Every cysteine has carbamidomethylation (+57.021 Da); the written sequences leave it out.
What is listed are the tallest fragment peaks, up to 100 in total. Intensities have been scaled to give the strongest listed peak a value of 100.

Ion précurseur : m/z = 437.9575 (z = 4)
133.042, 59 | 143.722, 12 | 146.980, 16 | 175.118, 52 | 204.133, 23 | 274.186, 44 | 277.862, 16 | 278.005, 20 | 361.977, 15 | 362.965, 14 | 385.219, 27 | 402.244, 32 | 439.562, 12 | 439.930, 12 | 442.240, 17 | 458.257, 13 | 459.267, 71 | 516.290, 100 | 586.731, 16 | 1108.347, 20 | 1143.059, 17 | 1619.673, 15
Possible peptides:
* KGFQASHSTECGGQVR (confidence 0.90)
Mods: only the fixed ones | Calculated mass: 1747.8060 Da | Error: -2.9 ppm | Intensity explained: 65% | Species: Mus musculus | Order not fixed by the main ion series: K1-C11
Explained peaks:
imm C(cam): 133.042
y1: 175.118
y2: 274.186
y3-NH3: 385.219
y3: 402.244
y4-NH3: 442.240
y4: 459.267
y5: 516.290

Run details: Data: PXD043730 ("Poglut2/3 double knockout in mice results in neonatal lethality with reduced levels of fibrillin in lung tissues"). The sample analysed here came from Mus musculus. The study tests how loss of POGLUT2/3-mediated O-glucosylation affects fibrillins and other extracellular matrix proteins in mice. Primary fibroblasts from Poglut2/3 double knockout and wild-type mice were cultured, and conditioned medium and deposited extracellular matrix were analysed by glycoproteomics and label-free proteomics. The digesting enzyme was trypsin. The fragmentation method was HCD, and the measurements were made on Q Exactive.